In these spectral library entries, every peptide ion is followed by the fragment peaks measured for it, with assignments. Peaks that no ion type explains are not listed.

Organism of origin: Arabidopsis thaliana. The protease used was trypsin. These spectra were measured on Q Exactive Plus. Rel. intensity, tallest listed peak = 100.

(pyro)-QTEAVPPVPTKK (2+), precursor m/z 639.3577
101.071 3 Imm-Q
102.055 8 Imm-E
129.102 21 y1-H2O
130.086 5 y1-NH3
147.112 10 y1
173.092 2 internal-EA-CO
197.129 2 internal-VP
199.108 4 internal-PT
201.087 10 internal-EA
213.087 6 b2
294.181 5 internal-VPP
324.118 9 b3-H2O
327.202 4 internal-PTK
342.129 37 b3
383.744 11 y7 2+
385.171 6 a4
395.156 5 b4-H2O
413.166 59 b4
473.307 11 y4
484.240 2 a5
512.235 5 b5
620.379 4 internal-PPVPTK
669.429 6 y6
748.466 4 y7-H2O
766.481 100 y7
865.547 2 y8
Estimated probability: 0.99

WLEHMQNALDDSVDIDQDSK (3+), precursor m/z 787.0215
201.123 9 internal-LD-CO
203.066 9 internal-DS
229.118 10 internal-LD
231.060 7 internal-DD
234.145 12 y2
272.176 13 a2
300.083 11 internal-DDS-H2O
318.094 10 internal-DDS
344.143 7 internal-LDD
349.171 12 y3
459.218 6 y4-H2O
460.205 12 y4-NH3
461.699 11 b7-NH3 2+
470.207 18 b7 2+
477.231 19 y4
497.215 11 b8-NH3 2+
505.727 20 b8 2+
592.256 46 y5
697.313 11 b5
705.340 36 y6
712.308 7 b12-NH3 2+
802.356 7 y7-H2O
820.367 100 y7
825.368 21 b6
919.436 27 y8
922.396 7 b7-NH3
939.405 24 b7
993.436 14 b8-NH3
1006.465 24 y9
1010.452 57 b8
1121.491 25 y10
1123.534 17 b9
1218.502 10 y11-H2O
1236.519 49 y11
1238.550 12 b10
1349.597 15 y12
1422.614 8 b12-H2O
Estimated probability: 0.99

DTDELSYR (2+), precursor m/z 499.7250
74.061 21 Imm-T
84.045 17 Imm-E-H2O
86.097 100 Imm-L/I
88.040 19 a1
102.055 19 Imm-E
136.076 16 Imm-Y
158.092 8 y1-NH3
175.119 38 y1
189.087 78 a2
199.071 33 b2-H2O
217.082 41 b2
245.077 11 internal-DE
314.098 15 b3-H2O
321.155 5 y2-NH3
332.107 10 b3
338.182 9 y2
425.214 39 y3
538.298 47 y4
649.328 8 y5-H2O
667.341 30 y5
782.367 66 y6
Estimated probability: 0.99

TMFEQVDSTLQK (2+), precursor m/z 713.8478
101.071 16 Imm-Q
120.081 51 Imm-F
129.102 16 y1-H2O
130.086 8 y1-NH3
147.113 17 y1
205.100 100 a2
233.095 69 b2
240.097 5 internal-EQ-H2O
242.150 3 internal-LQ
249.123 23 internal-FE-CO
257.161 7 y2-H2O
258.108 5 internal-EQ
258.145 13 y2-NH3
275.170 12 y2
277.118 25 internal-FE
380.163 12 b3
388.256 12 y3
405.177 16 internal-FEQ
450.742 6 y8-H2O 2+
489.303 9 y4
509.207 4 b4
576.336 23 y5
691.363 36 y6
790.431 38 y7
900.478 7 y8-H2O
901.465 20 y8-NH3
918.490 32 y8
1029.524 7 y9-H2O
1030.513 6 y9-NH3
1047.532 32 y9
1194.603 43 y10
Estimated probability: 0.99